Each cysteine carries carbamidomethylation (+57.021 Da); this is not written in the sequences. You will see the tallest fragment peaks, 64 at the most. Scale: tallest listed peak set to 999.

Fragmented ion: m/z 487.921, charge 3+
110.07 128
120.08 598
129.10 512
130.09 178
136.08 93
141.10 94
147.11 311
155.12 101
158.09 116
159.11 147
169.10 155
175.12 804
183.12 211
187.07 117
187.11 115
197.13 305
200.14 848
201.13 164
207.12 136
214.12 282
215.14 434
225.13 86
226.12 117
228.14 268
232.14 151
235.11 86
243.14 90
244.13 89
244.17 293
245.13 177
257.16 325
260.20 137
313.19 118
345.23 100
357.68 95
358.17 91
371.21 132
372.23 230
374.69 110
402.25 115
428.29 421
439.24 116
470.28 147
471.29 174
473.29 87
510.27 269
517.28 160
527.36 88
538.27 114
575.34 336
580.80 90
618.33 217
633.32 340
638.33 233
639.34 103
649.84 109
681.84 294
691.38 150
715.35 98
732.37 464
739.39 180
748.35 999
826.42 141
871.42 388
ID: VSDKDGAM(+15.99)DVPAIK [very likely, 90%]
Modified residues: oxidation on M8 | Chemical formula: C61H104N16O23S | Bonds covered: 7 of 13 | Source protein: Phosphoglucosamine mutase (glmM, A0AAW9JVI3) | Taxon: Carnobacterium maltaromaticum | Residues whose order the peaks leave open: K4-D9, P11-A12
Peaks accounted for: 147.11 y1; 260.20 y2; 428.29 y4; 527.36 y5; 580.80 y11++; 638.33 y12++; 681.84 y13++; 187.11 b2; 129.10 y1-H2O; 130.09 y1-NH3; 649.84 y13-CH4SO++; 169.10 b2-H2O; 159.11 a2
Likely interfering peptide: NLDCQLGR (2+, m/z 488.24): 175.12 y1; 228.14 b2; 232.14 y2; 345.23 y3; 473.29 y4; 633.32 y5; 748.35 y6

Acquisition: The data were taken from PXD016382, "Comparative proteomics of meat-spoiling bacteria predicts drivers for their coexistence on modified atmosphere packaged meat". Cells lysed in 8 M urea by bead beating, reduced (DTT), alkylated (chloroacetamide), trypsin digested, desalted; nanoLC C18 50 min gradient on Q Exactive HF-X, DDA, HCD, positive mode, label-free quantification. Sample conditions: material: bacterial cells; medium: meat simulation medium; time: exponential growth phase. The enzyme used for digestion was trypsin. Instrument used: Q Exactive HF-X. Fragmentation used: HCD.